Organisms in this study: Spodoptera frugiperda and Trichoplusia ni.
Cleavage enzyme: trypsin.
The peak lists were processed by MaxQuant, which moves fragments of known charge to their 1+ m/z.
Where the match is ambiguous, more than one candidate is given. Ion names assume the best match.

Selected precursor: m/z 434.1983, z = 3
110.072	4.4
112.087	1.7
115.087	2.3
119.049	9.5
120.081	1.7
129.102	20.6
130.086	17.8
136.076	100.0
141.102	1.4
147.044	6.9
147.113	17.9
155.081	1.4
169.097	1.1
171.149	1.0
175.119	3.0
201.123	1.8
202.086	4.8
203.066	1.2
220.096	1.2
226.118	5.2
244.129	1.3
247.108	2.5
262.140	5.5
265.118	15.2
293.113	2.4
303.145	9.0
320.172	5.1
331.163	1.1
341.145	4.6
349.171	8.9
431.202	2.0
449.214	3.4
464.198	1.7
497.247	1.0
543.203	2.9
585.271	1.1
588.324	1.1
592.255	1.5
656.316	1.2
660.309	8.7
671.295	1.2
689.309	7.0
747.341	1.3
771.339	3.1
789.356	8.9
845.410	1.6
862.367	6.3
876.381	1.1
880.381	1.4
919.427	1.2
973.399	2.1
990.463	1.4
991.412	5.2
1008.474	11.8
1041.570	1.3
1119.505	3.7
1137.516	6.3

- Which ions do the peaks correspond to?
  147.113: y1+, 262.140: y2+, 349.171: y3+, 464.198: y4+, 592.255: y6+, 689.309: y7+, 845.410: y8+, 1008.474: y9+, 1137.516: y10+, 293.113: b2+, 129.102: y1-H2O+, 130.086: y1-NH3+, 244.129: y2-H2O+, 331.163: y3-H2O+, 671.295: y7-H2O+, 990.463: y9-H2O+, 1119.505: y10-H2O+, 265.118: a2+, 155.081: internal PG, 203.066: internal DS, 226.118: internal PGA, 320.172: internal YR, 341.145: internal PGAD, 431.202: internal EYR-H2O, 449.214: internal EYR, 543.203: internal PGADSD, 112.087: R-NH3 immonium, 136.076: Y immonium

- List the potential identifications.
  YEYRPGADSDK
Probability correct: 0.99

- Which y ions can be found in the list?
  y1, y2, y3, y4, y6, y7, y8, y9 and y10.

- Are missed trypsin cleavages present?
  Count: 0.

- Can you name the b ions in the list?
  b2.

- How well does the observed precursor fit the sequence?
  The error is -0.1 ppm, given a calculated m/z of 434.1983.